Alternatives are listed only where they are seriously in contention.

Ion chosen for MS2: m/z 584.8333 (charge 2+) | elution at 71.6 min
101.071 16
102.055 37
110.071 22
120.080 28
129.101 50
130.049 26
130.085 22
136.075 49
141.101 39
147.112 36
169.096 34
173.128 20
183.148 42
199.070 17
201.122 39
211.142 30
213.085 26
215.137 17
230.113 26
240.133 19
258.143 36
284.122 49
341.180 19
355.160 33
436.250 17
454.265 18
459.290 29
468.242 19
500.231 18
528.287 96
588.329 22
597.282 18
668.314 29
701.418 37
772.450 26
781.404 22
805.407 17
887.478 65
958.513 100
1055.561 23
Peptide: LPADALEAIQK
Assignment confidence: almost certain
Precursor error: +1.8 ppm
Matched intensity: 68%
Cleavages seen: 9 of 10
Taxon: Blautia producta
Neutral mass: 1167.652 Da
Order not fixed by the main ion series: I9-Q10
Fragment ions: imm Q 101.071; imm E 102.055; y1-H2O 129.101; y1-NH3 130.085; int PA-CO 141.101; y1 147.112; int PA 169.096; a2 183.148; b2 211.142; y2-NH3 258.143; int PAD 284.122; int PADA 355.160; y4 459.290; b5 468.242; y10²⁺ 528.287; y5 588.329; int PADALE 597.282; y6 701.418; y7 772.450; b8 781.404; y8 887.478; y9 958.513; y10 1055.561

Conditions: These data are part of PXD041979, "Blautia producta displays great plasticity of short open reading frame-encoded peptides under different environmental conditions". The origin of the sample is Blautia producta ATCC 27340 = DSM 2950. Experimental condition: strain: DSM 2950; genome: CP039126; material: cells; time: exponential phase; medium: YCFA; extract: low-molecular-weight fraction, basic depletion (ACN/TEAB). Protease for the digest: trypsin. Precursors were fragmented using HCD.